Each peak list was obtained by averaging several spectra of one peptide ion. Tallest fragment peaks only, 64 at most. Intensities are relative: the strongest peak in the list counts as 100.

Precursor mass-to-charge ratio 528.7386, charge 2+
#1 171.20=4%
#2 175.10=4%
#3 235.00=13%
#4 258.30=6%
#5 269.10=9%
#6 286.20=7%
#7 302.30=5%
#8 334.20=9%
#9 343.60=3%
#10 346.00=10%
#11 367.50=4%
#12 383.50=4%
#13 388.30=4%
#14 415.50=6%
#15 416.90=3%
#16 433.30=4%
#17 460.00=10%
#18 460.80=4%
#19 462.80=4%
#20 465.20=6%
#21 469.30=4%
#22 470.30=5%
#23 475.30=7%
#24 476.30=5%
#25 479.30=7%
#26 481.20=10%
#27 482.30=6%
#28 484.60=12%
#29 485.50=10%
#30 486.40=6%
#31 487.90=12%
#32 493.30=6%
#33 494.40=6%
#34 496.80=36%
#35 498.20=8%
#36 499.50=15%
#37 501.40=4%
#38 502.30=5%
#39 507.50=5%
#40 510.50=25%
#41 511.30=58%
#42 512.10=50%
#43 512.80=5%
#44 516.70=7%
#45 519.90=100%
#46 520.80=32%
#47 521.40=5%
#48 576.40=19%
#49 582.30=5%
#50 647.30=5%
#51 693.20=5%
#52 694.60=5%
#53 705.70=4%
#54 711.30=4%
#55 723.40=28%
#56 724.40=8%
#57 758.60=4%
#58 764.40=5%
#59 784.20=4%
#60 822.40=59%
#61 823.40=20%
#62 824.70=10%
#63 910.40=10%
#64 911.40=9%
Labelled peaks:
y4 475.30
y5 +T 576.40
y6 +M(+15.99) 723.40
y7 +V 822.40
b2 +SM(+15.99) 235.00
b3 +V 334.20
b4 +M(+15.99) 481.20
b5 +T 582.30
b6 +E 711.30
b8 +AQ 910.40
b6-H2O 693.20
b7-H2O 764.40
precursor-H2O++ 519.90
y6 M+1 724.40
y7 M+1 823.40
Match: SM(+15.99)VM(+15.99)TEAQK (confidence 0.99)
Mods: oxidation on M2 and oxidation on M4
Formula: C41H73N11O17S2
Explained intensity: 39%
Bonds covered: 6 of 8
Source protein: ATP-dependent zinc metalloprotease FtsH (ftsH, P0AAI3)
Location: 400-408
Protein's organism: Escherichia coli

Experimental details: The sample derives from Escherichia coli. Acquired with CID fragmentation. Fragment tolerance: 0.5 m/z.